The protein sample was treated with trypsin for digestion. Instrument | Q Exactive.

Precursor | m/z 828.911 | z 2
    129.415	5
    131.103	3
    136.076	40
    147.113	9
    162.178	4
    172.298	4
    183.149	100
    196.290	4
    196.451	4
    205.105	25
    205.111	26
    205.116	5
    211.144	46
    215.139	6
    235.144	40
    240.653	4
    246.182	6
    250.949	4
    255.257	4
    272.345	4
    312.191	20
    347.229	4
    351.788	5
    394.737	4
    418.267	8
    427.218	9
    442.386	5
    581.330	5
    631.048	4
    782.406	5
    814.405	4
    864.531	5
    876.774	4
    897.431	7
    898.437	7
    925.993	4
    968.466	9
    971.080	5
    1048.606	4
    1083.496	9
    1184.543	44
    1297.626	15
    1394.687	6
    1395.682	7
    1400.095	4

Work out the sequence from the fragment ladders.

Precursor m/z 828.911 at 2+ works out to 1655.807 Da neutral mass.

The y-ion series, read from the C-terminus, with a start of 19.018 (water plus a proton):
y1 147.113: +128.095 = K
y2 246.182: +99.069 = V
y3 347.229: +101.047 = T
y4 418.267: +71.038 = A
y5 581.330: +163.063 = Y
y7 782.406: +201.076 = maybe N + S; order not shown
y8 897.431: +115.025 = D
y9 968.466: +71.035 = A
y10 1083.496: +115.030 = D
y11 1184.543: +101.047 = T
y12 1297.626: +113.083 = L/I
y13 1394.687: +97.061 = P
Gap from the last y ion to MH+: 262.13 = maybe V + Y; order not shown

Result: [262.13 Da]PLTDAD[201.076 Da]YATVK, incomplete where a mass is shown. L is written for L/I.

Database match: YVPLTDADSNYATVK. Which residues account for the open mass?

Gap 262.13 -> YV (262.132)
Gap 201.076 -> SN (201.075)
The peptide's calculated mass is 1655.804 Da.

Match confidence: firm, 99%
Ions assigned: 136.076 is imm. Y, 147.113 is y1, 235.144 is a2, 246.182 is y2, 312.191 is internal PLT, 347.229 is y3, 418.267 is y4, 427.218 is internal PLTD, 581.330 is y5, 782.406 is y7, 897.431 is y8, 898.437 is y8 iso1, 968.466 is y9, 1083.496 is y10, 1184.543 is y11, 1297.626 is y12, 1394.687 is y13, 1395.682 is y13 iso1